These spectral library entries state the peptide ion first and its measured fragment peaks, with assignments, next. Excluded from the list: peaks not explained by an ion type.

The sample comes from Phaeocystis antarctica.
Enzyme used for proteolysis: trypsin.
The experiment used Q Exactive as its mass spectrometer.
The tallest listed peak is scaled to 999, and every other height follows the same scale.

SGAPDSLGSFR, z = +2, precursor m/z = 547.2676
86.097; 999 "L/I immonium"
101.071; 127 "internal GA-CO"
112.087; 56 "R-NH3 immonium"
120.081; 172 "F immonium"
129.066; 59 "internal GA"
143.118; 179 "internal LG-CO"
145.061; 205 "b2"
171.113; 139 "internal LG"
175.119; 301 "y1"
185.092; 69 "internal PD-CO"
201.123; 86 "internal SL"
213.086; 100 "internal PD"
216.097; 114 "b3"
439.722; 143 "y8^2"
466.241; 136 "y4"
666.358; 140 "y6"
781.379; 104 "y7"
878.434; 103 "y8"
Confidence: 99%

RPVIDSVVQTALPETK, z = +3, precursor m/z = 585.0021
129.103; 389 "y1-H2O"
130.087; 150 "y1-NH3"
147.113; 254 "y1"
199.108; 147 "internal PE-CO"
227.103; 256 "internal PE"
228.134; 245 "internal VQ"
248.161; 358 "y2"
328.151; 148 "internal PET"
474.257; 999 "y4"
581.341; 283 "b5"
587.342; 208 "y5"
650.366; 224 "b6-H2O"
668.374; 479 "b6"
739.449; 404 "a7"
759.424; 281 "y7"
767.444; 746 "b7"
838.518; 146 "a8"
866.510; 266 "b8"
870.462; 159 "y8-NH3"
887.488; 113 "y8"
Confidence: 99%